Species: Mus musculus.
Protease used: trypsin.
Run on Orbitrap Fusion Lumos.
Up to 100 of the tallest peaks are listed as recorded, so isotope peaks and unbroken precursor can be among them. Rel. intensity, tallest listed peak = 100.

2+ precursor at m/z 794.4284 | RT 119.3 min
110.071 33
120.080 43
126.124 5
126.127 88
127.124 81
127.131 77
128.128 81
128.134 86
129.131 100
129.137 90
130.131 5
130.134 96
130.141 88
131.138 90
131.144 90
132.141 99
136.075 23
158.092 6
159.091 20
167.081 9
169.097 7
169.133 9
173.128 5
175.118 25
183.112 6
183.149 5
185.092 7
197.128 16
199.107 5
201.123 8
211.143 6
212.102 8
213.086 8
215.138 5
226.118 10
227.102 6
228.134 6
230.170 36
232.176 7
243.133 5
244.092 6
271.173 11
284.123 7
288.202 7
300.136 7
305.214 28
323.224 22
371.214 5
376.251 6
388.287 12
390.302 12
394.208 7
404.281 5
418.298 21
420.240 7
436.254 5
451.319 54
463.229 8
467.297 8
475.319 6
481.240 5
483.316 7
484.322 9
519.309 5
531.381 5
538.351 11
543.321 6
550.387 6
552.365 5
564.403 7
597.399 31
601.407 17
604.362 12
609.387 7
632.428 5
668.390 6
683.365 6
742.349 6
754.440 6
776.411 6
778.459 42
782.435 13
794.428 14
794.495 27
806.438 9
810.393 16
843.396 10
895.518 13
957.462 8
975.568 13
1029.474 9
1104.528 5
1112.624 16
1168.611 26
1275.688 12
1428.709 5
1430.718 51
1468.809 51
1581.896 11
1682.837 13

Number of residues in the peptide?
Length: 11 residues.

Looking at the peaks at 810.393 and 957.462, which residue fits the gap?
Peak-to-peak difference 147.069; matches phenylalanine (F), residue mass 147.068.

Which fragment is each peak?
120.08 F immonium, 126.12 reporter, 126.13 reporter, 127.12 reporter, 127.13 reporter, 128.13 reporter, 128.13 reporter, 129.13 reporter, 129.14 reporter, 130.13 reporter, 130.13 reporter, 130.14 reporter, 131.14 reporter, 131.14 reporter, 132.14 reporter, 158.09 y1-NH3, 175.12 y1, 271.17 y2-NH3, 288.20 y2, 305.21 cleaved tag, 420.24 b1, 467.30 y4-NH3, 484.32 y4, 778.46 y6, 794.43 parent++, 810.39 b5, 957.46 b6, 1104.53 b7, 1168.61 y10

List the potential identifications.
{"(+304.21)-DGAFDFFPVLR": "almost certain"}